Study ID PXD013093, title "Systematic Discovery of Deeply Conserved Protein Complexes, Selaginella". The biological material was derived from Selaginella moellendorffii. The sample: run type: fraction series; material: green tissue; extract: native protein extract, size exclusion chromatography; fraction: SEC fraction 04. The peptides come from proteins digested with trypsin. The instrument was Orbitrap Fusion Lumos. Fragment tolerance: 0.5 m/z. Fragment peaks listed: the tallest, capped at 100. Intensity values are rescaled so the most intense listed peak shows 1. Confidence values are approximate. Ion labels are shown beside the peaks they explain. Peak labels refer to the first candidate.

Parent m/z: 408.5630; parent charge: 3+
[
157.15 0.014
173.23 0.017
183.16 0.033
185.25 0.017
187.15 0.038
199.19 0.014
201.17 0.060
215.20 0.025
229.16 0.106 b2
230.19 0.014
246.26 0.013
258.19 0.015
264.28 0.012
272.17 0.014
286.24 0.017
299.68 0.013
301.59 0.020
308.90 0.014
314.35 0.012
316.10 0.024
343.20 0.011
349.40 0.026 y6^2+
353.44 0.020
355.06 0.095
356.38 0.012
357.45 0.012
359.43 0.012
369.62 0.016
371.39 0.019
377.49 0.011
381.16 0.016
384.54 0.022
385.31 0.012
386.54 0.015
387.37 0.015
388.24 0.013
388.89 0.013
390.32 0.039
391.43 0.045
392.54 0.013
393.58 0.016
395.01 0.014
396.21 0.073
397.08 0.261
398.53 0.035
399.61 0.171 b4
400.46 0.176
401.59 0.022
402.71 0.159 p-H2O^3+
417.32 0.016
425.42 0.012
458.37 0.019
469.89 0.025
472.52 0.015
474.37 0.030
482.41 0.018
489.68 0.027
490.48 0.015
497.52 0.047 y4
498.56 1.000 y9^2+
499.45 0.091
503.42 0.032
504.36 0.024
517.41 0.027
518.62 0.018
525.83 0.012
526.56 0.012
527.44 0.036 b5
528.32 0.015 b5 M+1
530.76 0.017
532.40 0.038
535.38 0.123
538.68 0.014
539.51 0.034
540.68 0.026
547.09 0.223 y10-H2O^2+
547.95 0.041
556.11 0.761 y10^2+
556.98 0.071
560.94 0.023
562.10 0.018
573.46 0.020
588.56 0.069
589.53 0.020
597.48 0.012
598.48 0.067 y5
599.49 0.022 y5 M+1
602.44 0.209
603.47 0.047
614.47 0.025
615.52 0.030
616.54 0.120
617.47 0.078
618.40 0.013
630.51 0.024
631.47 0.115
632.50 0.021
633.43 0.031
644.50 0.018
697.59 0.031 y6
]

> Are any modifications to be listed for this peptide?
No modifications to list.

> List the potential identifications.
{"LDGLQVTNHVK": "very high, 99%"}

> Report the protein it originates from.
Late embryogenesis abundant protein LEA-2 subgroup domain-containing protein (SELMODRAFT_439563, D8R5Z5), residues 102 to 112; the same sequence is also encoded elsewhere (other genes: 1).

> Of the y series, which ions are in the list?
y4, y5, y6, y9 and y10.

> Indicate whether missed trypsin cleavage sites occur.
There are none.